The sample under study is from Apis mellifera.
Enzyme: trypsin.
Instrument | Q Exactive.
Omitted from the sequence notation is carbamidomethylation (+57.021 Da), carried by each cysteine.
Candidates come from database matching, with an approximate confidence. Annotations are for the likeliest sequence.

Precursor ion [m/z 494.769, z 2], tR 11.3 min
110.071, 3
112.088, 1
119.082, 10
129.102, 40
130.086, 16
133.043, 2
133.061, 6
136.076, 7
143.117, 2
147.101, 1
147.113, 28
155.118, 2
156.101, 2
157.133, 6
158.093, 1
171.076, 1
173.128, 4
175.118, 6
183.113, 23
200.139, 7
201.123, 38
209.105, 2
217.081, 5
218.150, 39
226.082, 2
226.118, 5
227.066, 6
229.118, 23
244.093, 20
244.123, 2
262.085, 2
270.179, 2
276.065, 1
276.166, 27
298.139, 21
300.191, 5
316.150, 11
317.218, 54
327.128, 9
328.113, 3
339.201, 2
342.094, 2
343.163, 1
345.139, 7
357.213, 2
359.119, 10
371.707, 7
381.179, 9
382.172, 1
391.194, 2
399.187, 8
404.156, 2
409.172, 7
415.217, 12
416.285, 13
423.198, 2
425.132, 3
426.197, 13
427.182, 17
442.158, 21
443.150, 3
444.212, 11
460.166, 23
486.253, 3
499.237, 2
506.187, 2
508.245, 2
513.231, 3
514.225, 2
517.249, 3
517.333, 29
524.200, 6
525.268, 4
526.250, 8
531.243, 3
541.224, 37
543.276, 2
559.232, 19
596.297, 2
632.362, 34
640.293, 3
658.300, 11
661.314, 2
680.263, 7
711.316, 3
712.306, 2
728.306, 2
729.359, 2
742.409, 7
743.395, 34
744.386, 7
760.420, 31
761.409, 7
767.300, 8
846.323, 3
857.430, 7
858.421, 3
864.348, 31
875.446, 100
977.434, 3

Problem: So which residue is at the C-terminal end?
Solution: Lysine, K.

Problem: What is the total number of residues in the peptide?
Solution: Number of residues: 9.

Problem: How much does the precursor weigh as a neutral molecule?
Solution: A neutral mass of 987.523 Da follows from (m/z − 1.00728) × 2.

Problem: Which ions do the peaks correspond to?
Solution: y1 (147.113) | y2 (218.150) | y3 (317.218) | y4 (416.285) | y5 (517.333) | y6 (632.362) | y7 (760.420) | y8 (875.446) | b2 (229.118) | y1-H2O (129.102) | y1-NH3 (130.086) | y2-H2O (200.139) | y3-NH3 (300.191) | y7-H2O (742.409) | y7-NH3 (743.395) | y7-H2O++ (371.707) | y8-H2O (857.430) | y8-NH3 (858.421) | a2 (201.123) | parent-NH3++ (486.253) | DT internal (217.081) | DQ internal (244.093) | VVA internal (270.179) | DTV-H2O internal (298.139) | DTV internal (316.150) | QDT-H2O internal (327.128) | QDT internal (345.139) | DQD internal (359.119) | DTVV internal (415.217) | QDTV internal (444.212) | DQDT internal (460.166)

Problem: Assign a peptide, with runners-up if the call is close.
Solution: IDQDTVVAK
Estimated probability: 0.99

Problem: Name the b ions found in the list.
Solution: b2.

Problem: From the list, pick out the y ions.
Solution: y1, y2, y3, y4, y5, y6, y7 and y8.